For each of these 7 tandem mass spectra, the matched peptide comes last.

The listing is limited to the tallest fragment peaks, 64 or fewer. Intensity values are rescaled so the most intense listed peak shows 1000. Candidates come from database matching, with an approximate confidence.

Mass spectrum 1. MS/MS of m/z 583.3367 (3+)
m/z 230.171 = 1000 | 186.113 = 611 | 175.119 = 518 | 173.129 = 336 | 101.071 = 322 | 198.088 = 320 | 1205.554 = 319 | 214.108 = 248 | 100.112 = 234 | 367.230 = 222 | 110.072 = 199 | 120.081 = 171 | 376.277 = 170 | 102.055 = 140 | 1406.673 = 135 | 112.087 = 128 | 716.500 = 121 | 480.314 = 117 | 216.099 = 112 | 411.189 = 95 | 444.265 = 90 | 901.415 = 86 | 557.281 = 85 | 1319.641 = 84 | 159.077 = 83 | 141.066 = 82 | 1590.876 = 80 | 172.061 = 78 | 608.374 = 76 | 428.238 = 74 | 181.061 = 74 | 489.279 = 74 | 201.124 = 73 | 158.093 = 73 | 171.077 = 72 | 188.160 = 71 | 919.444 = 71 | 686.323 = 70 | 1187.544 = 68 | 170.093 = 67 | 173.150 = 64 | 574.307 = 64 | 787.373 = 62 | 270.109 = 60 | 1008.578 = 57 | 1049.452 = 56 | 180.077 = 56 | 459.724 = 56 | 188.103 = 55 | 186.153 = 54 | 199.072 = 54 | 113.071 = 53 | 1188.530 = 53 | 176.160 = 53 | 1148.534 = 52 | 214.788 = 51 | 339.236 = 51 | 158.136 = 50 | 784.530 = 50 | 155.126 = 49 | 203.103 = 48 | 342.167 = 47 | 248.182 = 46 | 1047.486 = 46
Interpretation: [+229.1629]-VDATAETDLAK[+229.1629]R
Reliability: 90%
Modifications: a TMT 6/10/11-plex tag on the N-terminus and a TMT 6/10/11-plex tag on K11; Molecular formula: C69[13C]8H132N18[15N]2O25; Precursor error: +0.1 ppm
Peak annotations: E immonium at 102.055, R-NH3 immonium at 112.087, y1-NH3 at 158.093, y1 at 175.119, cleaved tag at 230.171, b2 at 444.265, y4 at 716.500

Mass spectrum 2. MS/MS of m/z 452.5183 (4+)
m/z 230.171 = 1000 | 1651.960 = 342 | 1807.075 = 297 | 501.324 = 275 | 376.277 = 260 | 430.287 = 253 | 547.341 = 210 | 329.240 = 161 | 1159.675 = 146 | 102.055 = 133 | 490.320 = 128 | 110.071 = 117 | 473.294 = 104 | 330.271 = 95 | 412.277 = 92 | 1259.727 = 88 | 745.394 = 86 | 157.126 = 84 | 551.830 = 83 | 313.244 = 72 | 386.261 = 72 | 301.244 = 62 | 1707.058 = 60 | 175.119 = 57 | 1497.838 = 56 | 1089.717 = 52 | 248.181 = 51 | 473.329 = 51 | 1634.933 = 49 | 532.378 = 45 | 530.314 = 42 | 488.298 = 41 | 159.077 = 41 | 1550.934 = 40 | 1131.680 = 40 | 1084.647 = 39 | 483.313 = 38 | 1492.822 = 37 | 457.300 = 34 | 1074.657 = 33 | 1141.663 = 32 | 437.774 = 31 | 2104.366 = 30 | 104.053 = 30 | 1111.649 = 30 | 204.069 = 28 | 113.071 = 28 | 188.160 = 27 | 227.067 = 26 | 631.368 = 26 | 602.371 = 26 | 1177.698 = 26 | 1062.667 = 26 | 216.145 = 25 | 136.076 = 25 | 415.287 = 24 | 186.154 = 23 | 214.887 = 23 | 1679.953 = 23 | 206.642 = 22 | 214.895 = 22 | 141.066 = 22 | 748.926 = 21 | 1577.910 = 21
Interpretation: [+229.1629]-VTAEDK[+229.1629]GTGNK[+229.1629]
Reliability: 99%
Modifications: a TMT 6/10/11-plex tag on the N-terminus, a TMT 6/10/11-plex tag on K6 and a TMT 6/10/11-plex tag on K11; Molecular formula: C69[13C]12H138N17[15N]3O25; Precursor error: -0.8 ppm
Peak annotations: E immonium at 102.055, cleaved tag at 230.171, a1 at 301.244, b1 at 329.240, y1 at 376.277, b2-H2O at 412.277, b2 at 430.287, y2-NH3 at 473.294, a3 at 473.329, b3-H2O at 483.313, y2 at 490.320, b3 at 501.324, y3-NH3 at 530.314, y3 at 547.341, b6(2+) at 551.830, y4-NH3 at 631.368, b5 at 745.394, y6 at 1062.667, b6-H2O at 1084.647, a7 at 1131.680, b7-H2O at 1141.663, b7 at 1159.675, y7 at 1177.698

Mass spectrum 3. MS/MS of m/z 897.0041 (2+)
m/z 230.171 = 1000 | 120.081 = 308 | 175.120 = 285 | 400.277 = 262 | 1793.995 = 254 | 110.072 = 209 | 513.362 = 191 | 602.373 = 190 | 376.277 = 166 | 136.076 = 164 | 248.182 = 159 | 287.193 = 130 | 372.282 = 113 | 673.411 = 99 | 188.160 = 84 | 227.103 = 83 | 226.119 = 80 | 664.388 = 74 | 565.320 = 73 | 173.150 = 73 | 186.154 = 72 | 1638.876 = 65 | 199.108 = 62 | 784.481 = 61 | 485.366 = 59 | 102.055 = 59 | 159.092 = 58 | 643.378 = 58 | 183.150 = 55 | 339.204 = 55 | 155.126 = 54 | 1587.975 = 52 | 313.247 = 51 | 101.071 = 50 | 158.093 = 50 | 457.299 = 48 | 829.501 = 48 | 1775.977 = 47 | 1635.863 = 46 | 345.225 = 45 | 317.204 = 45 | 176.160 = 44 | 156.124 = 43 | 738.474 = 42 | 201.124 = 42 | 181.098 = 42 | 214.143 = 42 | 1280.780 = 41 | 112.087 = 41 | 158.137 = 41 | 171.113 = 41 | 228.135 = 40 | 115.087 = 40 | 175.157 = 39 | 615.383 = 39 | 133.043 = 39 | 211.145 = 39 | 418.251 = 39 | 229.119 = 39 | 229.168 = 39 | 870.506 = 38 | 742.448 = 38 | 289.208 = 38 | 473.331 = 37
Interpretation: [+229.1629]-STFVLSNLAEVVER
Reliability: 90%
Modifications: a TMT 6/10/11-plex tag on the N-terminus; Molecular formula: C77[13C]4H134N19[15N]O25; Precursor error: +0.2 ppm
Peak annotations: E immonium at 102.055, R-NH3 immonium at 112.087, F immonium at 120.081, y1-NH3 at 158.093, y1 at 175.120, cleaved tag at 230.171, a1 at 289.208, b1 at 317.204, b2 at 418.251, b3 at 565.320, b4 at 664.388

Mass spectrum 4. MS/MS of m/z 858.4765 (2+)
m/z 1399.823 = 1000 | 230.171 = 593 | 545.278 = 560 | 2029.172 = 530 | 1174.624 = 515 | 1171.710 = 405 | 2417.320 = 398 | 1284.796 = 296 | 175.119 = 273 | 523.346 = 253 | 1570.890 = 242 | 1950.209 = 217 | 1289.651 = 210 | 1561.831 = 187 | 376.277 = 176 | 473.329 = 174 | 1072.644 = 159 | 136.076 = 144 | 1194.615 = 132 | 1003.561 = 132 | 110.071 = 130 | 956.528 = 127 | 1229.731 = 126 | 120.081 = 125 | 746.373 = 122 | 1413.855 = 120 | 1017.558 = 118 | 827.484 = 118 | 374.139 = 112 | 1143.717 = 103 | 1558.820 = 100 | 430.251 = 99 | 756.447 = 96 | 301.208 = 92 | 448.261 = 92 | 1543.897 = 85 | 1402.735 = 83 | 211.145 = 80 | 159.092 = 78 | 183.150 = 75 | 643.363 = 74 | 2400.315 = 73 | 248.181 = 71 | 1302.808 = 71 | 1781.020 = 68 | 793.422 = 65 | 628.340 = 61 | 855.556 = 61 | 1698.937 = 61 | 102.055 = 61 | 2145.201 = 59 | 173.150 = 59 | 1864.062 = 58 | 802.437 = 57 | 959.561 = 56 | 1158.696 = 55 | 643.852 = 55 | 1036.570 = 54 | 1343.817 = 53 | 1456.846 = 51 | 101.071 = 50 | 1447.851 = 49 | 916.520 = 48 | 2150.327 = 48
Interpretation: [+42.0106]-MEAIAK[+229.1629]YDFK[+229.1629]
Reliability: 90%
Modifications: acetylation on the N-terminus, a TMT 6/10/11-plex tag on K6 and a TMT 6/10/11-plex tag on K10; Molecular formula: C74[13C]8H128N14[15N]2O21S; Precursor error: +0.9 ppm
Peak annotations: E immonium at 102.055, F immonium at 120.081, Y immonium at 136.076, cleaved tag at 230.171, b3 at 374.139, y1 at 376.277, y2 at 523.346, y5 at 1158.696, y6 at 1229.731, y8 at 1413.855

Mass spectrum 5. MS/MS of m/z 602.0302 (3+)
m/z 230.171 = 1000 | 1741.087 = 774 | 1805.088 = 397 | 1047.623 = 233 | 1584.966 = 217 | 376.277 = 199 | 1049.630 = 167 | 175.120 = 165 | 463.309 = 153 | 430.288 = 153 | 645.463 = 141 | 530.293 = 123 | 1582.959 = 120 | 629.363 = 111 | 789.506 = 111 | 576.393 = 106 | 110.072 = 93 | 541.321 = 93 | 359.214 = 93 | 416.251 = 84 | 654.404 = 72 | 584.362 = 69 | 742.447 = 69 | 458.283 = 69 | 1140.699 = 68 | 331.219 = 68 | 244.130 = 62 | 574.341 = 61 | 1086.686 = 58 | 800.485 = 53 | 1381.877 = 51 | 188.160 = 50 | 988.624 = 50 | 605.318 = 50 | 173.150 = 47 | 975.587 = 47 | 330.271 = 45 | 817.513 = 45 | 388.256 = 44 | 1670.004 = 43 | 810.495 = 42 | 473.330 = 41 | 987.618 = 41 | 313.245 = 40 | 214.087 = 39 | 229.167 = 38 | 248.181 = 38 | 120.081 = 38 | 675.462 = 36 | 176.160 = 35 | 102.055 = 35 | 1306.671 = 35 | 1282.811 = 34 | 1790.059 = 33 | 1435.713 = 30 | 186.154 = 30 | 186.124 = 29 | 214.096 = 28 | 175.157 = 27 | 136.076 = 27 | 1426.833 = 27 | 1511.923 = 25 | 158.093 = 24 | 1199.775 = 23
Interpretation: [+229.1629]-EVM[+15.9949]LVGIGDK[+229.1629]IR
Reliability: 99%
Modifications: a TMT 6/10/11-plex tag on the N-terminus, oxidation on M3 and a TMT 6/10/11-plex tag on K10; Molecular formula: C74[13C]8H144N18[15N]2O22S; Precursor error: -0.3 ppm
Peak annotations: E immonium at 102.055, y1-NH3 at 158.093, y1 at 175.120, cleaved tag at 230.171, a1 at 331.219, b1 at 359.214, a2 at 430.288, b2 at 458.283, b3-CH4SO at 541.321, b3 at 605.318, y3 at 645.463, b4-CH4SO at 654.404, y5-NH3 at 800.485, b6-CH4SO at 810.495, y5 at 817.513, y7 at 987.618, y7 iso1 at 988.624, y8 at 1086.686, y9 at 1199.775, y10-CH4SO at 1282.811, y11-CH4SO at 1381.877

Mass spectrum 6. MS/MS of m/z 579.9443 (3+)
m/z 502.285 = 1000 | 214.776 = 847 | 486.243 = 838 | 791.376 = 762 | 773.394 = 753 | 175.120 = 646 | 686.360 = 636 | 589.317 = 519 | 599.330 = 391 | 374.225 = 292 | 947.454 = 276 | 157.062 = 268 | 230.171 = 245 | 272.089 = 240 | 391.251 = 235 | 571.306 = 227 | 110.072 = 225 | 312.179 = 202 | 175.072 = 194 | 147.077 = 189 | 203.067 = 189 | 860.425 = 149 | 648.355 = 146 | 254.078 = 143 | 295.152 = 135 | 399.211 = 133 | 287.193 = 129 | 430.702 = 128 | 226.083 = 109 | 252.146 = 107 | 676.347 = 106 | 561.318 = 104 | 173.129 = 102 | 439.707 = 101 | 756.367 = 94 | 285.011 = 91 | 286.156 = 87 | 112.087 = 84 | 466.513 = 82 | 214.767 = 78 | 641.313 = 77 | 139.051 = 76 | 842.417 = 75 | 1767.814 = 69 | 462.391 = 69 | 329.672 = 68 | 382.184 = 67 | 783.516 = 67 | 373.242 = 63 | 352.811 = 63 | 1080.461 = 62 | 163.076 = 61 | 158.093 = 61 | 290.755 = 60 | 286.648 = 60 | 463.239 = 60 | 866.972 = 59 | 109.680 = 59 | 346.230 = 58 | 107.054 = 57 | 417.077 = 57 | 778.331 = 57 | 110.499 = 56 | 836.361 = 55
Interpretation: [+229.1629]-GSQSSDSSSSLSSHR
Reliability: 99%
Modifications: a TMT 6/10/11-plex tag on the N-terminus; Molecular formula: C64[13C]4H113N22[15N]O30; Precursor error: -1.0 ppm
Peak annotations: H immonium at 110.072, R-NH3 immonium at 112.087, SS-CO internal at 147.077, SS-H2O internal at 157.062, y1-NH3 at 158.093, SS internal at 175.072, y1 at 175.120, SD internal at 203.067, cleaved tag at 230.171, b1 at 287.193, y2-NH3 at 295.152, y2 at 312.179, a2 at 346.230, b2 at 374.225, y3-NH3 at 382.184, y3 at 399.211, y4 at 486.243, b3 at 502.285, a4 at 561.318, b4-H2O at 571.306, b4 at 589.317, y5 at 599.330, a5 at 648.355, b5 at 676.347, y6 at 686.360, y7-NH3 at 756.367, y7 at 773.394, b6 at 791.376, y8-H2O at 842.417, y8 at 860.425, y9 at 947.454

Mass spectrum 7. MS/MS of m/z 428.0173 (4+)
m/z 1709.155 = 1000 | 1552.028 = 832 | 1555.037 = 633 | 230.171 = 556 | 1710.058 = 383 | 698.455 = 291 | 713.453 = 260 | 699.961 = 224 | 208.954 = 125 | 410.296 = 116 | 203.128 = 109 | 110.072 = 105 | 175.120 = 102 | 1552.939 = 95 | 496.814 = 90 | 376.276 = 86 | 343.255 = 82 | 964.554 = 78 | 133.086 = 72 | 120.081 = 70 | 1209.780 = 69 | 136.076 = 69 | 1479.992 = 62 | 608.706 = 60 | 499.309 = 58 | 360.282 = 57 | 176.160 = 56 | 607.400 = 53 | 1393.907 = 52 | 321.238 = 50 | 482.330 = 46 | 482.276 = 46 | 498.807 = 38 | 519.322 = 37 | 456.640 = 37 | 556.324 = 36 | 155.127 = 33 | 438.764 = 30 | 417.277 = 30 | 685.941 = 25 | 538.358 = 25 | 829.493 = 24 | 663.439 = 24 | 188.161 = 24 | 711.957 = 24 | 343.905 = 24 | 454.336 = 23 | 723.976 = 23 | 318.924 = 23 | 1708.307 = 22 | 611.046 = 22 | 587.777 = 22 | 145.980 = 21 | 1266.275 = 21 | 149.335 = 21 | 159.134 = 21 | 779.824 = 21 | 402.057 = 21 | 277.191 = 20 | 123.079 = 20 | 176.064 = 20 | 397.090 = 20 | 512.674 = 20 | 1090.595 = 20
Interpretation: [+229.1629]-IRVDYSITK[+229.1629]R
Reliability: 90%
Modifications: a TMT 6/10/11-plex tag on the N-terminus and a TMT 6/10/11-plex tag on K9; Molecular formula: C71[13C]8H135N19[15N]2O20; Precursor error: -0.0 ppm
Peak annotations: Y immonium at 136.076, y1 at 175.120, cleaved tag at 230.171, b1 at 343.255, y5(2+) at 417.277, b5(2+) at 438.764, b6(2+) at 482.276, b2-NH3 at 482.330, y6(2+) at 498.807, y7(2+) at 556.324, b4 at 713.453

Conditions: The sample was obtained from Homo sapiens. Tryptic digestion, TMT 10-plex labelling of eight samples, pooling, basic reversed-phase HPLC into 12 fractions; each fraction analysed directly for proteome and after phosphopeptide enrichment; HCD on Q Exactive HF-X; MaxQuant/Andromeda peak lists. Peptides were generated by digestion with trypsin. These spectra were measured on Q Exactive HF-X. Fragment m/z values are singly charged equivalents where a charge could be assigned, and as recorded otherwise.